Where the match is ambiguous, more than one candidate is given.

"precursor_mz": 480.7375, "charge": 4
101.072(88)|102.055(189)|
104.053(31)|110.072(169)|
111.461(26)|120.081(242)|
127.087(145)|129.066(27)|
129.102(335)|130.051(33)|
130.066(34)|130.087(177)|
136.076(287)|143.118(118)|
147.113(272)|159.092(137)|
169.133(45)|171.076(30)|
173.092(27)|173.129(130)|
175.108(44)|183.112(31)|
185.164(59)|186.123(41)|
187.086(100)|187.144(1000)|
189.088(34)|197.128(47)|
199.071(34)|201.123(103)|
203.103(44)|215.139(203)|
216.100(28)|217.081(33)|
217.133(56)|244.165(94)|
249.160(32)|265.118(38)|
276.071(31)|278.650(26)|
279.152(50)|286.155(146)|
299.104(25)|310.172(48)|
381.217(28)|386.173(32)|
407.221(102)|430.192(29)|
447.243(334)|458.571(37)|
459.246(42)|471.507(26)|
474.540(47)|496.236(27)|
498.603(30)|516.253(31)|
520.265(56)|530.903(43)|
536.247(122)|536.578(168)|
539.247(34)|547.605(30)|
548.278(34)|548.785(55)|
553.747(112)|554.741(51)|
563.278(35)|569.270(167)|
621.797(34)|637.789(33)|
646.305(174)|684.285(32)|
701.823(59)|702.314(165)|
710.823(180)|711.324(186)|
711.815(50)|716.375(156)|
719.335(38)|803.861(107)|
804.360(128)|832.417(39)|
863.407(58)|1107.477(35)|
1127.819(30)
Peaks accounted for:
ion	m/z
immonium E	102.055
y(1)-18	129.102
y(1)-17	130.087
y(1)	147.113
immonium W	159.092
a(2)	187.144
b(2)-18	197.128
b(2)	215.139
y(5)^2	310.172
y(4)	520.265
y(13)^3	536.247
y(13)^3 iso1	536.578
y(9)^2	553.747
y(14)^3	569.270
y(11)-17^2	637.789
y(11)^2	646.305
y(12)-18^2	701.823
y(12)-17^2	702.314
y(12)^2	710.823
y(12)^2 iso1	711.324
y(13)^2	803.861
y(13)^2 iso1	804.360
y(7)	863.407
Peptide candidates:
#1 TIVWEGKNEN[+0.9840]EVGRC[+57.0215]K | moderate, 65%
#2 TIVWEGKN[+0.9840]ENEVGRC[+57.0215]K | very weak, 30%
Too few site-determining ions to place the modification firmly.
From protein: GDP-mannose 4,6 dehydratase (GMDS, O60547) | Species: Homo sapiens | Precursor neutral mass: 1918.921 Da

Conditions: Taxonomy: Homo sapiens. Sample conditions: material: colorectal tissue, microdissected cells (FFPE); clinical group: adenoma. Protease for the digest: trypsin. Dissociation method: HCD.